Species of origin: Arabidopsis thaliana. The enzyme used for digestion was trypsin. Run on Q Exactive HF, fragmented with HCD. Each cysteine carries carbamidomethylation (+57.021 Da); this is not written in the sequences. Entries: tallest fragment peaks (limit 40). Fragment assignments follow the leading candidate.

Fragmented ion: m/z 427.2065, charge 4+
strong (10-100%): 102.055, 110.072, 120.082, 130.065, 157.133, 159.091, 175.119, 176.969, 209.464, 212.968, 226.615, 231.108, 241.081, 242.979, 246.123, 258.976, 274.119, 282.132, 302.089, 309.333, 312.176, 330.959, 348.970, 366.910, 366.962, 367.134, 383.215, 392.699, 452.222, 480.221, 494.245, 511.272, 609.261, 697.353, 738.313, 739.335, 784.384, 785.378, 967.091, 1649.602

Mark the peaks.
511.27 → y4
383.22 → y3
392.70 → y6²⁺
784.38 → y6
367.13 → b4
697.35 → y5
480.22 → b5
609.26 → b6
175.12 → y1
102.06 → immonium E
246.12 → int SW-CO
159.09 → immonium W
738.31 → b7
312.18 → y2
494.25 → y4-NH3
274.12 → int SW
110.07 → immonium H
452.22 → a5

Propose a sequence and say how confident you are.
#1 GDHGIEEALSWQAHR - confident

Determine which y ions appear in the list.
y1, y2, y3, y4, y5 and y6.

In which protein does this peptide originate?
Type II inositol polyphosphate 5-phosphatase 15 (IP5P15, Q84W55), residues 213 to 227; number of other genes with the same peptide: 2.